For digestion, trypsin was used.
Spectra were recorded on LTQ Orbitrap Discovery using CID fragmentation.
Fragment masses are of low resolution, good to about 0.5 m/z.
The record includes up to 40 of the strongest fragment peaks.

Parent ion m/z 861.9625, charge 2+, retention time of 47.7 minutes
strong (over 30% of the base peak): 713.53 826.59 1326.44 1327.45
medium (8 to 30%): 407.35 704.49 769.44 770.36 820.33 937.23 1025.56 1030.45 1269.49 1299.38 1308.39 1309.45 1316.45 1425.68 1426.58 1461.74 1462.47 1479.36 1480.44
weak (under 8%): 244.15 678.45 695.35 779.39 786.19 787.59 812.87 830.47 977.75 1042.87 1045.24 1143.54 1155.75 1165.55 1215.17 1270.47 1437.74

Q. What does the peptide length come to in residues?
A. Peptide length = 16 residues.

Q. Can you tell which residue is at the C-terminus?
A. K = lysine.

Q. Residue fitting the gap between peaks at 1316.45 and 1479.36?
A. Spacing 162.91 -> tyrosine (Y), residue mass 163.06.

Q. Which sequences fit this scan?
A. LALVGNW(+31.99)GTTGLTYPK (prob. 90%)

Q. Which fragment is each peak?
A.
244.15  y2
407.35  y3
678.45  y6
779.39  y7
937.23  y9
1269.49  y11
1326.44  y12
1425.68  y13
713.53  y13++
786.19  b7
1045.24  b10
1316.45  b13
1479.36  b14
1308.39  y12-H2O
704.49  y13-H2O++
769.44  b7-NH3
1299.38  b13-NH3
1461.74  b14-H2O
1462.47  b14-NH3
1270.47  y11 isotope
1309.45  y12-H2O isotope
1327.45  y12 isotope
1426.58  y13 isotope
1480.44  b14 isotope